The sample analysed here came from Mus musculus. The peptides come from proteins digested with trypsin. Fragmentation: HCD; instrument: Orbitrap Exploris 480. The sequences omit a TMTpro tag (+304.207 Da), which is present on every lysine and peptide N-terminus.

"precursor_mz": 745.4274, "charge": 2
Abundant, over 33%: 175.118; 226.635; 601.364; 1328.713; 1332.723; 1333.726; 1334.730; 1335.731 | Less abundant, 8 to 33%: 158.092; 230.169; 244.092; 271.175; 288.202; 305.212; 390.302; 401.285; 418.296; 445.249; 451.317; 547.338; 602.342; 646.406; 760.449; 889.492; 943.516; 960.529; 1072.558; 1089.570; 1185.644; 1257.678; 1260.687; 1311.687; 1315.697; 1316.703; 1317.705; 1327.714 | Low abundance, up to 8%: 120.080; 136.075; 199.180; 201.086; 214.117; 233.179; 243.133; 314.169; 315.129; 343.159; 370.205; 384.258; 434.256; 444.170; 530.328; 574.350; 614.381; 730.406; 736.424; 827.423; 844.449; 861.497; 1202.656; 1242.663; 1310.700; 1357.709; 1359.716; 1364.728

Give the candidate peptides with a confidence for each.
LEVNEAELLR, 99%

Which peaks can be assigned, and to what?
175.118 y1
601.364 y5
547.338 b2
1089.570 b7
943.516 y8
1072.558 y9
401.285 y3
760.449 b4
889.492 b5
418.296 b1
646.406 b3
305.212 tag ion
288.202 y2
271.175 y2-NH3
158.092 y1-NH3
960.529 b6
390.302 a1
844.449 y7
1202.656 b8
730.406 y6
314.169 int AEL
384.258 y3-NH3
315.129 int NEA
343.159 int EVN
861.497 a5
827.423 y7-NH3
736.424 precursor-H2O²⁺
530.328 y4
444.170 int NEAE

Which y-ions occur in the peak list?
y1, y2, y3, y4, y5, y6, y7, y8 and y9.

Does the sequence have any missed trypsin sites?
No.